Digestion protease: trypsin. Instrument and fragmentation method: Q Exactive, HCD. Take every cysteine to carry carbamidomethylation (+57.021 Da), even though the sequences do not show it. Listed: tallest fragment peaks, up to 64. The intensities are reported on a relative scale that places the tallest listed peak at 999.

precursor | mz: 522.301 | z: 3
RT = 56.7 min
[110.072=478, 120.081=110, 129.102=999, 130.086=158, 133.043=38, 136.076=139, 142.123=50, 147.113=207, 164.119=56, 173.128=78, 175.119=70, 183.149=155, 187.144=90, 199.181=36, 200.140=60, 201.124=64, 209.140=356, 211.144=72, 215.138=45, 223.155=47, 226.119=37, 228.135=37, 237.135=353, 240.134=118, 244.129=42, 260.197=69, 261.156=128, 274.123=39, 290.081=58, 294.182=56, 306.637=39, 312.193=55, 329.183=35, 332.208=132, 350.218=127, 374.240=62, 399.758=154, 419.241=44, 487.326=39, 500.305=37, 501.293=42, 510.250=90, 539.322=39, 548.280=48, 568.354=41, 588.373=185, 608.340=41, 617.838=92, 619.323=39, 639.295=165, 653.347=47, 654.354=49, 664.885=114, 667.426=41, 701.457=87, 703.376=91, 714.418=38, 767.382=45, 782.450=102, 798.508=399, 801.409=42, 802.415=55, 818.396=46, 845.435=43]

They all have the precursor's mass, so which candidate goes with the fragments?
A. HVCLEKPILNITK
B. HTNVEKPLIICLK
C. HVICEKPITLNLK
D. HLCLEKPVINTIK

HVICEKPITLNLK, option C. Number of matched b and y ions: 11 for A, 4 for B, 17 for C and 5 for D.

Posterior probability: 0.99
Assigned peaks: immonium H 110.072, y1-H2O 129.102, y1-NH3 130.086, immonium C(cam) 133.043, y1 147.113, internal-PI-CO 183.149, internal-IT-CO 187.144, internal-LN-CO 200.140, a2 209.140, internal-PI 211.144, internal-IT 215.138, internal-LN 228.135, b2 237.135, y2 260.197, internal-IC 274.123, internal-CE 290.081, internal-PIT-H2O 294.182, internal-PIT 312.193, internal-TLN 329.183, b3-H2O 332.208, b3 350.218, y3 374.240, y7 2+ 399.758, y4 487.326, b4 510.250, internal-PITLN 539.322, y5 588.373, y10 2+ 608.340, b5 639.295, b11 2+ 653.347, y11 2+ 664.885, y6 701.457, y12 2+ 714.418, b6 767.382, y7 798.508